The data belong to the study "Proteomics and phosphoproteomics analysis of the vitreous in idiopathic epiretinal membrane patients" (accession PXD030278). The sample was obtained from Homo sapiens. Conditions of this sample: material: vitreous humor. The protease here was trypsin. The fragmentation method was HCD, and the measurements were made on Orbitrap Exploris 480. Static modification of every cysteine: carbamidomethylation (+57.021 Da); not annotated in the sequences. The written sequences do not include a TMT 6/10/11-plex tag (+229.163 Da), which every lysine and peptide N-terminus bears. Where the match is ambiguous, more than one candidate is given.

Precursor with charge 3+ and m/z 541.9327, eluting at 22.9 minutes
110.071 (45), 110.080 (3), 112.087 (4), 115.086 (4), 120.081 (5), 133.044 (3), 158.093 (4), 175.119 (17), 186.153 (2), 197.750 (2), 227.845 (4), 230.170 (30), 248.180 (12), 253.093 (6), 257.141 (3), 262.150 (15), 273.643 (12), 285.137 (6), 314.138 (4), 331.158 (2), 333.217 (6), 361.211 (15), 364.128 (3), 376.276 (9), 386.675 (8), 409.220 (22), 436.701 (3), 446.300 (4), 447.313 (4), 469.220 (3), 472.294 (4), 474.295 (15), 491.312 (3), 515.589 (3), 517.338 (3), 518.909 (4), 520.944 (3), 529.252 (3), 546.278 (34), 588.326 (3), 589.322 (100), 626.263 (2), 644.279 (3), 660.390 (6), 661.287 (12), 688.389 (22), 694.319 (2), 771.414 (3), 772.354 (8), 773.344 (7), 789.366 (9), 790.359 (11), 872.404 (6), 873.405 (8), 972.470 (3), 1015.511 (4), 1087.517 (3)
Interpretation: MLDVM[Oxidation]QDHFSR, high, 99%
Mods: oxidation on M5; Monoisotopic mass: 1622.7748 Da; Precursor error: +0.9 ppm; Intensity explained: 73%; Bonds covered: 10 of 10; Protein match: Clusterin (CLU, P10909); Measured neutral mass: 1622.776 Da; Order not fixed by the main ion series: none
Peak assignments:
  110.071 H immonium
  112.087 R-NH3 immonium
  120.081 F immonium
  158.093 y1-NH3
  175.119 y1
  230.170 tag ion
  253.093 internal DH
  257.141 internal HF-CO
  262.150 y2
  273.643 y4++
  285.137 internal HF
  331.158 y5++
  333.217 a1
  361.211 b1
  386.675 y6-NH3++
  409.220 y3
  446.300 a2
  474.295 b2
  529.252 y4-NH3
  546.278 y4
  589.322 b3
  644.279 y5-NH3
  688.389 b4
  789.366 y6
  872.404 y7-CH4SO